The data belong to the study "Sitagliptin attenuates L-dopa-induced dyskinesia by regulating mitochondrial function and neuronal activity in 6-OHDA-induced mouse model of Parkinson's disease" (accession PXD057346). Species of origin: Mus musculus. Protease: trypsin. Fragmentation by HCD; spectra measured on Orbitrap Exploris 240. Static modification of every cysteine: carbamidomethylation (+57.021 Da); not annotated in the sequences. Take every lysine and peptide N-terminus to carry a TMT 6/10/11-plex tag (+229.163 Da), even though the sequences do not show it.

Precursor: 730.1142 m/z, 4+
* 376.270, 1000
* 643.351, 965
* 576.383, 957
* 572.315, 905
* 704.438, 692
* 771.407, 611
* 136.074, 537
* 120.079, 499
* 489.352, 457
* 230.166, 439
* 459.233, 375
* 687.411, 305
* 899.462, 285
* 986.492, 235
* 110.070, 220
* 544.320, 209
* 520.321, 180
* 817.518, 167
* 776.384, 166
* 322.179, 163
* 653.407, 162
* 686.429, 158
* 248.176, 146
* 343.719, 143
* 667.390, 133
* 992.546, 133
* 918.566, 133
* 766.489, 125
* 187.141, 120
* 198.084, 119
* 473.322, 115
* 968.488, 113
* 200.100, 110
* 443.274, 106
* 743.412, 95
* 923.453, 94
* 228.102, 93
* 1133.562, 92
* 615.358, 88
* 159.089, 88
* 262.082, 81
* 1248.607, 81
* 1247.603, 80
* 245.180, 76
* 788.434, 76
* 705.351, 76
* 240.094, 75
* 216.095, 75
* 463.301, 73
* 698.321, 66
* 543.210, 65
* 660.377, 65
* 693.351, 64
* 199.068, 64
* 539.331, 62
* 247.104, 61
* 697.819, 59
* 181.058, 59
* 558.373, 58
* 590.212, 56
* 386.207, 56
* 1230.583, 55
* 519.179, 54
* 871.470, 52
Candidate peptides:
* DNLAQQSFNM(+15.99)EQANYTIQSLK | confident, 99%
PTMs: oxidation on M10
Calculated mass: 2916.4693 Da
Error: -14.3 ppm
Matched intensity: 77%
Bond coverage: 14 of 20
Taxon: Mus musculus
Stretches of unproven order: D1-N2, M10-Y15
Interpreted peaks: 376.27 -> y1 | 643.35 -> b4 | 576.38 -> y3 | 572.32 -> b3 | 704.44 -> y4 | 771.41 -> b5 | 136.07 -> Imm-Y | 120.08 -> Imm-F | 489.35 -> y2 | 230.17 -> whole tag | 459.23 -> b2 | 687.41 -> y4-NH3 | 899.46 -> b6 | 986.49 -> b7 | 544.32 -> a3 | 817.52 -> y5 | 686.43 -> y4-H2O | 343.72 -> y4-H2O²⁺ | 918.57 -> y6 | 198.08 -> internal QS-H2O | 968.49 -> b7-H2O | 200.10 -> internal AQ | 743.41 -> a5 | 1133.56 -> b8 | 615.36 -> a4 | 262.08 -> internal NM(+15.99) | 1248.61 -> b9 M+1 | 1247.60 -> b9 | 245.18 -> y2²⁺ | 216.10 -> internal QS | 558.37 -> y3-H2O | 1230.58 -> b9-NH3 | 519.18 -> internal NM(+15.99)EQ | 871.47 -> a6